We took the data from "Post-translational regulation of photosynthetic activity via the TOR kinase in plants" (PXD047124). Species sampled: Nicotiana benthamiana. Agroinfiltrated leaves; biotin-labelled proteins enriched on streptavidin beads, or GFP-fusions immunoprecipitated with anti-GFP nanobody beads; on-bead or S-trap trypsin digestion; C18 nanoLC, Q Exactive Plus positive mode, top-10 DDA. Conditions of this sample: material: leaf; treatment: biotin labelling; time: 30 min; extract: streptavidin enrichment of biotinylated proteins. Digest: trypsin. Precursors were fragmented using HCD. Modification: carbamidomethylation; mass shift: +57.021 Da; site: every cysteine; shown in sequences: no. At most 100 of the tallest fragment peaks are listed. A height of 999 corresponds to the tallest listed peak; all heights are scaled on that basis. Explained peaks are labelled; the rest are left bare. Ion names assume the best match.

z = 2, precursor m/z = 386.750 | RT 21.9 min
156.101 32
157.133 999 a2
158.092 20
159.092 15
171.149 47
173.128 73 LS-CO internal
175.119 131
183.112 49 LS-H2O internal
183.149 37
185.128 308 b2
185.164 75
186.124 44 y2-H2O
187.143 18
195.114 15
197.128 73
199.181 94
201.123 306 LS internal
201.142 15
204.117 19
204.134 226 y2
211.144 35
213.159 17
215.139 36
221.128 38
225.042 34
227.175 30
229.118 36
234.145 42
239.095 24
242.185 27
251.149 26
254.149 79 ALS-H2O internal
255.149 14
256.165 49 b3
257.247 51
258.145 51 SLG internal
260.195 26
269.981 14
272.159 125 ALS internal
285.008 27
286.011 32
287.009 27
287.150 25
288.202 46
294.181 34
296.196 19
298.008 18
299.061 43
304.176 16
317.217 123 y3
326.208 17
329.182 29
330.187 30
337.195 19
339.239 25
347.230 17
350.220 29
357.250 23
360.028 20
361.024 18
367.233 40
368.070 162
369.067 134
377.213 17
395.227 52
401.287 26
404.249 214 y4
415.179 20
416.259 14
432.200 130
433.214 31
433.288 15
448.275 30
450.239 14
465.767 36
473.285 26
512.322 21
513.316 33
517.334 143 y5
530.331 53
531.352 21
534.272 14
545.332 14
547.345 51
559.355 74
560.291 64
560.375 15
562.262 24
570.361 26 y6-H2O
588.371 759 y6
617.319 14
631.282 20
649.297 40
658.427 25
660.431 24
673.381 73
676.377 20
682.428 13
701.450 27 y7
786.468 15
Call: AIALSLGK
Posterior probability: 99%
Explained intensity: 55% | Observed mass: 771.485 Da | Stretches of unproven order: G7-K8